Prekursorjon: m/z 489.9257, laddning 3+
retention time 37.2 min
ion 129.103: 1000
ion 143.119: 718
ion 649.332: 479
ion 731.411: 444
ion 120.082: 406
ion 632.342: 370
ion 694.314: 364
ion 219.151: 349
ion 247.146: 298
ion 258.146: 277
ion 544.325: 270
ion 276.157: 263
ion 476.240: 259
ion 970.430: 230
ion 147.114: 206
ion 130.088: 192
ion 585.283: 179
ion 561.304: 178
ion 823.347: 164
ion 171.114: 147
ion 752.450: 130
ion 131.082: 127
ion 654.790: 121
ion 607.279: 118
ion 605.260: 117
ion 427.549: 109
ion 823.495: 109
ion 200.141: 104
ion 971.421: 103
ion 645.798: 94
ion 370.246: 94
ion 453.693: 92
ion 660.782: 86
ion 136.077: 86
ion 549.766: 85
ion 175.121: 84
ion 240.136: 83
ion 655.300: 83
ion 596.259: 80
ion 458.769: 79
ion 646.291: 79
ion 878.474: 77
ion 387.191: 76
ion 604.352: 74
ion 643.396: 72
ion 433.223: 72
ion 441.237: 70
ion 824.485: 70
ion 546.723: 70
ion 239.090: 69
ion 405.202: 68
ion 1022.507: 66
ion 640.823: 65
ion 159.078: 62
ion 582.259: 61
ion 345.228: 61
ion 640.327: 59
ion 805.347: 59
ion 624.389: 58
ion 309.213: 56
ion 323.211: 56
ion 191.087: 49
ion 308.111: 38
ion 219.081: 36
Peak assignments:
129.103  y(1)-H2O
143.119  a(2)
649.332  y(11)++
120.082  imm(F)
694.314  y(6)
258.146  y(2)-H2O
276.157  y(2)
476.240  y(4)
970.430  y(8)
147.114  y(1)
130.088  y(1)-NH3
585.283  y(10)++
171.114  b(2)
607.279  y(5)
200.141  internal-KA
370.246  b(4)
549.766  y(9)++
387.191  y(3)-H2O
433.223  y(11)+++
405.202  y(3)
640.823  y(11)-NH3++
640.327  y(11)-H2O++
805.347  y(7)-H2O
323.211  b(6)++
191.087  internal-SM-CO
219.081  internal-SM
Sequences that fit:
1) GLKAKFESMAEEK	99%
Mods: none
Molecular formula: C64H106N16O21S
Explained intensity: 55%
Protein: Hematopoietic lineage cell-specific protein (HCLS1, P14317)
Position in protein: 237-249
Organism: Homo sapiens
Observed mass: 1466.755 Da

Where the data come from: The biological source of the sample is Homo sapiens. Protein cleavage by trypsin. The method of fragmentation was HCD.